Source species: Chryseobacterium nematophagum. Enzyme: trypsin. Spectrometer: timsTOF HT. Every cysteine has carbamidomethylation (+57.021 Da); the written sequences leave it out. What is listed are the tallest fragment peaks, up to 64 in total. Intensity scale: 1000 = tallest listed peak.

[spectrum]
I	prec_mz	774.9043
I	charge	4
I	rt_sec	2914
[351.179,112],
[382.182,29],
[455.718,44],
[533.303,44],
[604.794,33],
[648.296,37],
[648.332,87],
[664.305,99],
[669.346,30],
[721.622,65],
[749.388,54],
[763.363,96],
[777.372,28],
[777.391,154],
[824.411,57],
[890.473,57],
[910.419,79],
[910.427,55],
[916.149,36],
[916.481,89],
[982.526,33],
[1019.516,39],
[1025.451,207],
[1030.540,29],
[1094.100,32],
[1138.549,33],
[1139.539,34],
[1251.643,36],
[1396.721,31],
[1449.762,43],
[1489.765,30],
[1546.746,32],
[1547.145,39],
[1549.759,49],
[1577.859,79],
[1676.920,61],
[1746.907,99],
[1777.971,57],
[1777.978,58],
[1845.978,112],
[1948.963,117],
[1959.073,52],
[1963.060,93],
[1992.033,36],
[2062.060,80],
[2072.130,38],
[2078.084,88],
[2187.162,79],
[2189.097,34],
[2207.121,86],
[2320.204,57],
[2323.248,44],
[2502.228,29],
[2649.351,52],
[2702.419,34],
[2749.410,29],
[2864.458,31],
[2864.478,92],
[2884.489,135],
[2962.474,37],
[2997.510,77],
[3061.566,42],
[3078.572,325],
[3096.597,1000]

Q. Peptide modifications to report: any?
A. Negative.

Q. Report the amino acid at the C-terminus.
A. Arginine (R)

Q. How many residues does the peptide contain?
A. 27 residues in total.

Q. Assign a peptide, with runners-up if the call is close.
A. VNHPSEILEDGQTVKVVILDFDDEKTR
Confidence: very high
Also possible: none

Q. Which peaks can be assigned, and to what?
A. 3096.597 = p | 1025.451 = y8 | 777.391 = b7 | 351.179 = b3 | 1845.978 = b17 | 1746.907 = b16 | 664.305 = b6 | 763.363 = y6 | 1963.060 = y17 | 916.481 = y24^3+ iso1 | 2078.084 = y18 | 648.332 = y5 | 2207.121 = y19 | 1577.859 = y13 | 2187.162 = b20 | 2997.510 = y26 | 721.622 = y25^4+ | 1676.920 = y14 | 2320.204 = y20 | 1777.971 = y15 | 824.411 = b15^2+ | 890.473 = b8 | 910.427 = y7 | 2649.351 = y23 | 1959.073 = b18 | 455.718 = y7^2+ | 533.303 = y4 | 1449.762 = y12 | 1019.516 = b9 | 2072.130 = b19 | 1251.643 = y10 | 916.149 = y24^3+ | 2189.097 = y19-18 | 1138.549 = y9 | 1094.100 = b20^2+ | 669.346 = int(PSEILE) | 382.182 = y6^2+ | 1030.540 = y18-18^2+